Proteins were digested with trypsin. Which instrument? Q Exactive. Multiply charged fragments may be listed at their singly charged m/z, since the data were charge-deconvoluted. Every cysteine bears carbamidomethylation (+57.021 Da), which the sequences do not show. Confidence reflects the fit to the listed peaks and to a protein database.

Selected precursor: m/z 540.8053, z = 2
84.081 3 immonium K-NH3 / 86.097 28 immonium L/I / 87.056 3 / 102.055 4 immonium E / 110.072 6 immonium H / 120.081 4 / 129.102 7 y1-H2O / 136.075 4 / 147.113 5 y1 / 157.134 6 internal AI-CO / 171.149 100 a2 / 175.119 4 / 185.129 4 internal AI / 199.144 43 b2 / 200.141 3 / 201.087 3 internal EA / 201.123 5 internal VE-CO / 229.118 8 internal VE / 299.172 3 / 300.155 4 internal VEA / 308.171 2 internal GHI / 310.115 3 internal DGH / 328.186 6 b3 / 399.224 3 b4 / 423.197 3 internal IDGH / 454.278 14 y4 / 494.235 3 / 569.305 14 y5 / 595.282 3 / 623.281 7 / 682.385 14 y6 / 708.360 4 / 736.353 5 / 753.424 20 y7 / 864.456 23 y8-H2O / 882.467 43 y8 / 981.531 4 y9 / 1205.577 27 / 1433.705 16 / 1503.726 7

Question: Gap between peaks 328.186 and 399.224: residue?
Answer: Taking the difference yields 71.038, in agreement with alanine (A), residue mass 71.037.

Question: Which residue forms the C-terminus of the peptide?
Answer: Lysine (K)

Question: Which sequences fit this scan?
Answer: VVEAIDGHIK, very strong

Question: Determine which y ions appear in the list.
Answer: y1, y4, y5, y6, y7, y8 and y9.

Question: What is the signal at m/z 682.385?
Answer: That peak, m/z 682.385, is y6: the last 6 residues (IDGHIK), charge 1+.

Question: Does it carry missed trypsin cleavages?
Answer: Zero.